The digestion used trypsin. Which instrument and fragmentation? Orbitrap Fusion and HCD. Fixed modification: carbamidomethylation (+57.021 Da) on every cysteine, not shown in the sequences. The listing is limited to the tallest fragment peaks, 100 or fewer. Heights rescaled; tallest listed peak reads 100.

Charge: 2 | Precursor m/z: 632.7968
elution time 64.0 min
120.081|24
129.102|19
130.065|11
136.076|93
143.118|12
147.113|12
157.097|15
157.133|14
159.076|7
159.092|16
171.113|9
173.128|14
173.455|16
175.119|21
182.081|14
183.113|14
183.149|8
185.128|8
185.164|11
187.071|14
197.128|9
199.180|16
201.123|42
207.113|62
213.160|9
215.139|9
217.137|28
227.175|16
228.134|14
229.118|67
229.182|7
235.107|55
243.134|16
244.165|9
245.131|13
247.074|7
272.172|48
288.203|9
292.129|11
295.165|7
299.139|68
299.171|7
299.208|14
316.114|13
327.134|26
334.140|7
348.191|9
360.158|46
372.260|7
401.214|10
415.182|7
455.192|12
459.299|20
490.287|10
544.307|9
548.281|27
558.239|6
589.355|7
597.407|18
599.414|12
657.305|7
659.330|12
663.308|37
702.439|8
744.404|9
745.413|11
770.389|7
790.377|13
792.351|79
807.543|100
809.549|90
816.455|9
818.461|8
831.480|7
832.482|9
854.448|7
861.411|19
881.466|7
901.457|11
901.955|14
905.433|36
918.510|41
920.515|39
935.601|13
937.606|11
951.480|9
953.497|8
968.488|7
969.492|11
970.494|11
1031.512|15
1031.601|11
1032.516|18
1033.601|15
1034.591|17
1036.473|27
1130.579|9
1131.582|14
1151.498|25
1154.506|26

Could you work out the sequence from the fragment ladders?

The neutral mass of the precursor (m/z 632.7968, 2+) is 1263.579 Da.

From the C-terminus, the y series, with water plus one proton (19.018) as its origin:
y1 175.119: +156.101 = R
y2 272.172: +97.053 = P
y3 401.214: +129.042 = E
y4 548.281: +147.067 = F
y5 663.308: +115.027 = D
y6 792.351: +129.043 = E
y7 905.433: +113.082 = L/I
y8 1036.473: +131.040 = M
y9 1151.498: +115.025 = D
MH+ exceeds the last y ion by 113.09, corresponding to L/I

Reading the b ions from the N-terminus, with a proton (1.007) as the start:
b2 229.118: +228.111 = a mass that would fit D + L/I, or E + V, or M + P
b3 360.158: +131.040 = M

The peptide comes out as IDMLEDFEPR, calculated mass 1263.581 Da. Telling L from I takes more than these masses.

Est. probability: 0.99
Annotation:
mz,ion
120.081,Imm-F
175.119,y1
201.123,a2
229.118,b2
272.172,y2
360.158,b3
401.214,y3
548.281,y4
663.308,y5
792.351,y6
905.433,y7
1036.473,y8
1151.498,y9